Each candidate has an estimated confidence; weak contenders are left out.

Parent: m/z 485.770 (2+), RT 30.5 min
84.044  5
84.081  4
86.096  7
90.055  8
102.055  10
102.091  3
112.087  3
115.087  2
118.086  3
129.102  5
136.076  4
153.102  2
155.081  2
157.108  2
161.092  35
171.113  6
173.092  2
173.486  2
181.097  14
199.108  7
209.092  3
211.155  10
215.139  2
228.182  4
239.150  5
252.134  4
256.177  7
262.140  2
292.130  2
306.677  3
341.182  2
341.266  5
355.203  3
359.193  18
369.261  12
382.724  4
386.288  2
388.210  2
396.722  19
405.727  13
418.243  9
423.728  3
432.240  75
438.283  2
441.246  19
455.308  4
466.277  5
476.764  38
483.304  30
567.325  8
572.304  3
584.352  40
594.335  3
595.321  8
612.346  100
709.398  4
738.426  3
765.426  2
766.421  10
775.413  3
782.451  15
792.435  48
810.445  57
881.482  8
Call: RVINEPTAA 0.99
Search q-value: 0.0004 | Measured neutral mass: 969.525 Da | Stretches of unproven order: R1-V2
Peak assignments: 84.044 (E-H2O immonium), 86.096 (L/I immonium), 90.055 (y1+), 102.055 (E immonium), 112.087 (R-NH3 immonium), 155.081 (internal-TA-H2O), 161.092 (y2+), 171.113 (internal-PT-CO), 173.092 (internal-TA), 181.097 (internal-PT-H2O), 199.108 (internal-PT), 228.182 (a2+), 239.150 (b2-NH3+), 256.177 (b2+), 262.140 (y3+), 306.677 (b5++), 341.182 (y4-H2O+), 341.266 (a3+), 355.203 (b6++), 359.193 (y4+), 369.261 (b3+), 396.722 (b7-H2O++), 405.727 (b7++), 432.240 (b8-H2O++), 441.246 (b8++), 455.308 (a4+), 466.277 (b4-NH3+), 476.764 (precursor-H2O++), 483.304 (b4+), 584.352 (a5+), 594.335 (b5-H2O+), 595.321 (b5-NH3+), 612.346 (b5+), 709.398 (b6+), 782.451 (a7+), 792.435 (b7-H2O+), 810.445 (b7+), 881.482 (b8+)

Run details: This one is from Homo sapiens. Experimental condition: run type: fraction series; strain: SK-N-MC expressing HLA-A*02:01; material: cells; health: Ewing sarcoma; treatment: interferon gamma; dose: 100 IU/mL; time: 24 h; extract: HLA class I peptides (bb7.2 immunoprecipitation); fraction: 10. Peptides analyzed as is, no protease digest. MS2 spectra: HCD, acquired on Orbitrap Fusion.